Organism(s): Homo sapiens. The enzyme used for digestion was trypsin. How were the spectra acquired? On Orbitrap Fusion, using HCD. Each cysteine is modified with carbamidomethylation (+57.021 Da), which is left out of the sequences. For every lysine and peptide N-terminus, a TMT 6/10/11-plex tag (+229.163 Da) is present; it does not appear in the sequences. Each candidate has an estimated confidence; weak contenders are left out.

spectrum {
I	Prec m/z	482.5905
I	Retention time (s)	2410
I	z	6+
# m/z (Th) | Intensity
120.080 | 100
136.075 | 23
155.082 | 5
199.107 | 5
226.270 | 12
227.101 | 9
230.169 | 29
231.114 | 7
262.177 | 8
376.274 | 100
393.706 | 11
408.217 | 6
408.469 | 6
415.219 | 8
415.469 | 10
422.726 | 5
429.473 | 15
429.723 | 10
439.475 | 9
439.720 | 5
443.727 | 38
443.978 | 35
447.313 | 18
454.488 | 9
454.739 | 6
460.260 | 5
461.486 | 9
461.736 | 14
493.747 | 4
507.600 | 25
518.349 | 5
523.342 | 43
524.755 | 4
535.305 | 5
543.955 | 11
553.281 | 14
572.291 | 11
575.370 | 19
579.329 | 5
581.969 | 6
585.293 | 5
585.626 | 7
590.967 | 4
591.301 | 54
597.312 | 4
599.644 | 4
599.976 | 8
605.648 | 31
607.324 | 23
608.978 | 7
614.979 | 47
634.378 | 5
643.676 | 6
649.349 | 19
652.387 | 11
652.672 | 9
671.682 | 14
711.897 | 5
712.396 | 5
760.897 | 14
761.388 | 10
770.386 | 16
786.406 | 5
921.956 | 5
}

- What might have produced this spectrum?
  1. ASFNHFDKDHGGALGPEEFK, probability 99%

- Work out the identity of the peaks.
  [(120.08, "Imm-F"), (155.08, "int(GP)"), (199.11, "int(PE-CO)"), (227.10, "int(PE)"), (230.17, "intact tag"), (262.18, "y2^2+"), (376.27, "y1"), (393.71, "b5^2+"), (507.60, "b9^3+"), (523.34, "y2"), (524.76, "b7^2+"), (535.31, "b3"), (553.28, "b10^3+"), (572.29, "b11^3+"), (591.30, "b12^3+"), (614.98, "b13^3+"), (634.38, "y3-H2O"), (649.35, "b4"), (652.39, "y3"), (652.67, "b14^3+"), (671.68, "b15^3+"), (760.90, "b9^2+"), (786.41, "b5"), (921.96, "b13^2+")]

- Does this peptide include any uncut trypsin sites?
  1; cleavage was missed after K8.

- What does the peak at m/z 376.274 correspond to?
  The peak at m/z 376.274 comes from y1, that is, the last residue (K), charge 1+.

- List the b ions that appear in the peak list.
  b3, b4, b5, b7, b9, b10, b11, b12, b13, b14 and b15.